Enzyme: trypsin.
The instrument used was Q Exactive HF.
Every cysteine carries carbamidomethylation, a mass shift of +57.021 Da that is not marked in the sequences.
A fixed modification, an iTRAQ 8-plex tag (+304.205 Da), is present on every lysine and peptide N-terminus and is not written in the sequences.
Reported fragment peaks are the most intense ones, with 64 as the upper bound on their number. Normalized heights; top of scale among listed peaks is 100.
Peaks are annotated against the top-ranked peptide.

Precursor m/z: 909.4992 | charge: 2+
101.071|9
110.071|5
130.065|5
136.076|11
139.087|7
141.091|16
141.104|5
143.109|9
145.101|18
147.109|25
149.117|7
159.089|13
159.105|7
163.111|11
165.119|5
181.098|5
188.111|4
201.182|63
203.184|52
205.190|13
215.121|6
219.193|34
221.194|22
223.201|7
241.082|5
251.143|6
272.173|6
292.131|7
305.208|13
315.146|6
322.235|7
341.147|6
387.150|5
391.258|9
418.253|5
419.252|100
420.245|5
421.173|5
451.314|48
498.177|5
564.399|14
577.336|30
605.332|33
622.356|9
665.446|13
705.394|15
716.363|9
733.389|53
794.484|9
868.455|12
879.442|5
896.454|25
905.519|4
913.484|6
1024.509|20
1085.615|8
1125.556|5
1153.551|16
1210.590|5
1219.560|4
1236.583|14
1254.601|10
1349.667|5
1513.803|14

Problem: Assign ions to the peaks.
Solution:
* 451.31 = y1
* 564.40 = y2
* 665.45 = y3
* 794.48 = y4
* 1085.62 = y6
* 419.25 = b1
* 605.33 = b2
* 733.39 = b3
* 896.45 = b4
* 1024.51 = b5
* 1153.55 = b6
* 1254.60 = b7
* 905.52 = y5-NH3
* 716.36 = b3-NH3
* 1236.58 = b7-H2O
* 1349.67 = b8-H2O
* 391.26 = a1
* 577.34 = a2
* 705.39 = a3
* 868.46 = a4
* 1125.56 = a6
* 315.15 = internal WQ
* 421.17 = internal YQE
* 101.07 = Q immonium
* 136.08 = Y immonium
* 159.09 = W immonium
* 305.21 = cleaved tag

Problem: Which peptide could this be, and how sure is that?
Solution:
1. NWQYQETIK, probability 99%

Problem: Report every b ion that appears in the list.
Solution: b1, b2, b3, b4, b5, b6 and b7.

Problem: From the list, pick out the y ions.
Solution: y1, y2, y3, y4 and y6.

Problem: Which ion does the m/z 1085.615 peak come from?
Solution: The peak at m/z 1085.615 belongs to y6, i.e. the last 6 residues (YQETIK), charge 1+.